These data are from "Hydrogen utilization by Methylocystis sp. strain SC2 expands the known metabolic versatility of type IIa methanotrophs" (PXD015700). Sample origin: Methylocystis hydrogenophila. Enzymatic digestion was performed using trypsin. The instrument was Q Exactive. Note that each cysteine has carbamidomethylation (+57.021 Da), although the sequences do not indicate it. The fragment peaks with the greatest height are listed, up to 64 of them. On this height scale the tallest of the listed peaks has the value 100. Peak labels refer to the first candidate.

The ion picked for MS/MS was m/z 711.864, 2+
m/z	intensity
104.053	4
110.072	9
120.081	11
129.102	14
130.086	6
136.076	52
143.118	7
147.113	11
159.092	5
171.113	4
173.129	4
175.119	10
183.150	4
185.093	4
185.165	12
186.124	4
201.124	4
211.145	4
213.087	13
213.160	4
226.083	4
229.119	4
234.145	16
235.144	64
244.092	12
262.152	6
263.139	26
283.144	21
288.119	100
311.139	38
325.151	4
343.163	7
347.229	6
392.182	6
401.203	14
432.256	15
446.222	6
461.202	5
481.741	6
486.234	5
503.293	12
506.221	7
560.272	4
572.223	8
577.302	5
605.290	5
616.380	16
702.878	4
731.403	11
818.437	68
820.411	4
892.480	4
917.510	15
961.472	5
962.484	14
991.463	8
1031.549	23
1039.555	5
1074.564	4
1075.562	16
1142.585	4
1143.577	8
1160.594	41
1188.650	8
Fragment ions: 175.12: y1 | 262.15: y2 | 432.26: y4 | 503.29: y5 | 616.38: y6 | 731.40: y7 | 818.44: y8 | 917.51: y9 | 1031.55: y10 | 1160.59: y11 | 263.14: b2 | 392.18: b3 | 506.22: b4 | 605.29: b5 | 991.46: b9 | 1142.59: y11-H2O | 1143.58: b11-H2O | 235.14: a2 | 577.30: a5 | 143.12: internal-GL-CO | 171.11: internal-GL | 173.13: internal-LS-CO | 201.12: internal-LS | 226.08: internal-EN-H2O | 229.12: internal-VE | 244.09: internal-EN | 325.15: internal-VEN-H2O | 343.16: internal-VEN | 136.08: Imm-Y
Best candidate: YVENVSDLAGLSR (prob. 0.99)
Molecular formula: C61H99N17O22 | Calculated monoisotopic mass: 1421.7151 Da | Explained intensity: 53% | Backbone bonds with an ion: 10 of 12 | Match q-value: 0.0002 | Protein: NADH-quinone oxidoreductase subunit N (nuoN, A0ABX6EG67) | Location: 351-363 | Observed mass: 1421.713 Da | Order not shown by the fragments: Y1-V2, G10-L11